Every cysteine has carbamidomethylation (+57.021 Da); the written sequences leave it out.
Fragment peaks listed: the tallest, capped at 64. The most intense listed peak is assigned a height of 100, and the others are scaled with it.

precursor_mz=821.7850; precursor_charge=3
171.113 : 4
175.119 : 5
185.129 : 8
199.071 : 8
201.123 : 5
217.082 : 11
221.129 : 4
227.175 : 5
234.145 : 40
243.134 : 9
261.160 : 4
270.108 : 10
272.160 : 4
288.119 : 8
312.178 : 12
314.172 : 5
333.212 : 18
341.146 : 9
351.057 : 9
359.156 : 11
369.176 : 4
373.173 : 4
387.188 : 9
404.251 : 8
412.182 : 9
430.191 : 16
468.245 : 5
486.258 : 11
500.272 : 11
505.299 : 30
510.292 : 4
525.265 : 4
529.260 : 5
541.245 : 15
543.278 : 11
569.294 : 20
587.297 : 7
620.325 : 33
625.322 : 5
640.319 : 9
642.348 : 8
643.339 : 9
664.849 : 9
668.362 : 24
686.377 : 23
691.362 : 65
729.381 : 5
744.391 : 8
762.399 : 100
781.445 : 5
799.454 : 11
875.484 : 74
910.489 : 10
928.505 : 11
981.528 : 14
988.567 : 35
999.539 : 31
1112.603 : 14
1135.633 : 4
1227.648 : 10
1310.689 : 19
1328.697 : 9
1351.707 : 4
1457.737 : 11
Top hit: LGSEVTVLEALDTFLLAADTAVSK (99%)
Modifications: none | Precursor error: +7.1 ppm | Share of listed intensity explained: 79% | Bond coverage: 19 of 23 | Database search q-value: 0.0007
Explained peaks:
- 762.399: y(8)
- 875.484: y(9)
- 691.362: y(7)
- 234.145: y(2)
- 988.567: y(10)
- 620.325: y(6)
- 999.539: b(10)
- 505.299: y(5)
- 668.362: b(7)-H2O
- 686.377: b(7)
- 569.294: b(6)-H2O
- 1310.689: b(13)-H2O
- 333.212: y(3)
- 981.528: b(10)-H2O
- 928.505: b(9)
- 217.082: internal SE
- 799.454: b(8)
- 486.258: b(5)
- 359.156: internal AADT
- 1227.648: b(12)
- 270.108: internal ADT-H2O
- 910.489: b(9)-H2O
- 1328.697: b(13)
- 243.134: internal LE
- 387.188: b(4)
- 199.071: internal SE-H2O
- 185.129: internal AL
- 404.251: y(4)
- 288.119: internal ADT
- 744.391: y(8)-H2O
- 201.123: internal VT
- 781.445: b(8)-H2O
- 314.172: internal LEA
- 468.245: b(5)-H2O
- 227.175: internal LL
- 261.160: internal FL
- 1135.633: y(11)
- 369.176: b(4)-H2O
- 373.173: internal GSEV
- 1351.707: y(13)
- 272.160: internal TAV
- 171.113: b(2)

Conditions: Cleavage enzyme: trypsin. Instrument: Q Exactive.